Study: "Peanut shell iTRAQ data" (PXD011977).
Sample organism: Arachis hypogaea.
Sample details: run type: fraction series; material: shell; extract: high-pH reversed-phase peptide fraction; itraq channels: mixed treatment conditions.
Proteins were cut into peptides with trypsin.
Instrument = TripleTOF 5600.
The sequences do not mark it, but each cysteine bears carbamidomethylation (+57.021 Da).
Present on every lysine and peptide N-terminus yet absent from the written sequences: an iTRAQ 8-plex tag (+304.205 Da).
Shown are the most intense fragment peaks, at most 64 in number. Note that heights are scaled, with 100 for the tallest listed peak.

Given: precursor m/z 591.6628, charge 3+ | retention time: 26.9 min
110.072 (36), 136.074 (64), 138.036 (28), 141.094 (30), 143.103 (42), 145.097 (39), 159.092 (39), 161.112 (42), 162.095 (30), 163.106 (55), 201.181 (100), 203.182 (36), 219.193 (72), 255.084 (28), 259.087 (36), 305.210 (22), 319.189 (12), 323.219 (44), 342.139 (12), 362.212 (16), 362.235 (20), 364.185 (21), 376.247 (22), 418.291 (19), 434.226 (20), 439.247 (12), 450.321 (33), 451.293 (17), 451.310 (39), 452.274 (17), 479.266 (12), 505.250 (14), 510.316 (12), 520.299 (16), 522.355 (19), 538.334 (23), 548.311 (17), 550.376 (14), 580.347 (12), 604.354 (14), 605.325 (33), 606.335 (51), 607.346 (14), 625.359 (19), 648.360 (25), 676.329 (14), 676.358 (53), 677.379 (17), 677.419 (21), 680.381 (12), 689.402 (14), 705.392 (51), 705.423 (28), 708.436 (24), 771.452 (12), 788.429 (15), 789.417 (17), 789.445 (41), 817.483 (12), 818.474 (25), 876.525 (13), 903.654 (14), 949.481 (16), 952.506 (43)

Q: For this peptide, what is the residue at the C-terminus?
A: Lysine [K].

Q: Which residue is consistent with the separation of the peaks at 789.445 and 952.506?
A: Observed difference: 163.061. Matching residue: tyrosine (Y). Residue mass: 163.063.

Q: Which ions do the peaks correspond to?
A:
  522.355 y2
  708.436 y3
  362.235 b1
  605.325 b4
  676.358 b5
  789.445 b6
  952.506 b7
  520.299 a3
  648.360 a5
  136.074 immonium Y
  159.092 immonium W

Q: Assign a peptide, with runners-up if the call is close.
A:
  GGEGAIYLWAK, 99%

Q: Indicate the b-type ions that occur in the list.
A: b1, b4, b5, b6 and b7.

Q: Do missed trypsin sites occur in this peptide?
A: None were missed.

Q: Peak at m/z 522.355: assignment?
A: What appears at m/z 522.355 is y2, namely the last 2 residues (AK), charge 1+.

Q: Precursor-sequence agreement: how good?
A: The expected m/z is 591.6767, making the error -23.5 ppm.